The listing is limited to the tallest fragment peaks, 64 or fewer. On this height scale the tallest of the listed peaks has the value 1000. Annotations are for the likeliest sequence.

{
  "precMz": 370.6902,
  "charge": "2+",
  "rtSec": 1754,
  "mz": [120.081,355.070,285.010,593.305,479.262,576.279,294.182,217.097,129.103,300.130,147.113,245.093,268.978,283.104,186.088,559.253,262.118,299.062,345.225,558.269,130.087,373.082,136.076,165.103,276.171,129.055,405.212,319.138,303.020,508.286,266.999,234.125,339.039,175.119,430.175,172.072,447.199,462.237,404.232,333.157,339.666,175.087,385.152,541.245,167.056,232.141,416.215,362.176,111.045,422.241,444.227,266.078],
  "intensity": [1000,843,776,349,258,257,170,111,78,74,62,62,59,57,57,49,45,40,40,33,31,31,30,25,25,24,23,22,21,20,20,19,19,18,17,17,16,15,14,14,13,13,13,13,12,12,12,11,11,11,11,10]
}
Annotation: 120.081 -> F immonium | 129.103 -> y1-H2O | 130.087 -> y1-NH3 | 147.113 -> y1 | 172.072 -> internal NG | 186.088 -> internal GQ | 234.125 -> a2 | 245.093 -> b2-NH3 | 262.118 -> b2 | 276.171 -> y2-H2O | 294.182 -> y2 | 300.130 -> internal NGQ | 319.138 -> b3 | 333.157 -> internal GQF | 362.176 -> precursor-NH3++ | 404.232 -> y3-H2O | 405.212 -> y3-NH3 | 422.241 -> y3 | 430.175 -> b4-NH3 | 447.199 -> b4 | 462.237 -> y4-NH3 | 479.262 -> y4 | 576.279 -> y5-NH3 | 593.305 -> y5
Proposed peptides:
  FNGQFK, very strong, 99%
Modifications: none | Precursor mass error: +0.7 ppm | Matched intensity: 53% | Species: Homo sapiens

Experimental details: Species of origin: Homo sapiens. The proteins had been digested by trypsin. Fragmentation by HCD.